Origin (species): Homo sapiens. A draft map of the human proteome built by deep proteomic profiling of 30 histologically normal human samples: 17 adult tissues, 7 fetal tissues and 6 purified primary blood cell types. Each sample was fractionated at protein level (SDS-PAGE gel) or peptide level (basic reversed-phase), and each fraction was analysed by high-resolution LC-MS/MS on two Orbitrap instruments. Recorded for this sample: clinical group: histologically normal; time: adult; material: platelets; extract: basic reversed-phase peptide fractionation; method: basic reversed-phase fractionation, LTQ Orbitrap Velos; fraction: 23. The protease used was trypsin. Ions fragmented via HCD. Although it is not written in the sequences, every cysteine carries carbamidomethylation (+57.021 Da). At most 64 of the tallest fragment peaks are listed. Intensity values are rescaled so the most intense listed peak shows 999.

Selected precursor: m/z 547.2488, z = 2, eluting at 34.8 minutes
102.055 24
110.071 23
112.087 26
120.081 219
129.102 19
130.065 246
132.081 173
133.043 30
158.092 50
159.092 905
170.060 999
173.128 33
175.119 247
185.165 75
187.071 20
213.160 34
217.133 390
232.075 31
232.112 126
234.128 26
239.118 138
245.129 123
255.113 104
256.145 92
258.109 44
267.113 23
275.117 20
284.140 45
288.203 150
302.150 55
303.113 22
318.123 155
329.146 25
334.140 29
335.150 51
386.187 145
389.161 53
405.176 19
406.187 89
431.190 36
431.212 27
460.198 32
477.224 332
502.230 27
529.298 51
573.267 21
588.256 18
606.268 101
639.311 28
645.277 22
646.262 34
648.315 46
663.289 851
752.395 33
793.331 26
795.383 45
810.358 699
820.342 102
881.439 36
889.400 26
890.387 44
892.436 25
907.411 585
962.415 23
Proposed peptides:
- WPFGEAACR (prob. 99%)
Mods: only the fixed ones | Calculated mass: 1092.4811 Da | Protein: Proteinase-activated receptor 4 (F2RL3, Q96RI0) | Taxon: Homo sapiens | Neutral mass: 1092.483 Da | Order not fixed by the main ion series: none
Assigned peaks:
102.055 24 imm(E)
110.071 23 ?
112.087 26 imm(R-NH3)
120.081 219 imm(F)
129.102 19 ?
130.065 246 ?
132.081 173 ?
133.043 30 imm(C(cam))
158.092 50 y1-NH3
159.092 905 imm(W)
170.060 999 ?
173.128 33 ?
175.119 247 y1
185.165 75 ?
187.071 20 internal GE
213.160 34 ?
217.133 390 internal PF-CO
232.075 31 internal AC
232.112 126 ?
234.128 26 ?
239.118 138 y4++
245.129 123 internal PF
255.113 104 ?
256.145 92 a2
258.109 44 internal GEA
267.113 23 ?
275.117 20 ?
284.140 45 b2
288.203 150 ?
302.150 55 internal PFG
303.113 22 internal AAC
318.123 155 y2-NH3
329.146 25 internal GEAA
334.140 29 internal FGE
335.150 51 y2
386.187 145 ?
389.161 53 y3-NH3
405.176 19 internal FGEA
406.187 89 y3
431.190 36 internal PFGE
431.212 27 b3
460.198 32 y4-NH3
477.224 332 y4
502.230 27 internal PFGEA
529.298 51 ?
573.267 21 internal PFGEAA
588.256 18 y5-H2O
606.268 101 y5
639.311 28 ?
645.277 22 y6-H2O
646.262 34 y6-NH3
648.315 46 ?
663.289 851 y6
752.395 33 ?
793.331 26 y7-NH3
795.383 45 ?
810.358 699 y7
820.342 102 ?
881.439 36 ?
889.400 26 y8-H2O
890.387 44 y8-NH3
892.436 25 ?
907.411 585 y8
962.415 23 ?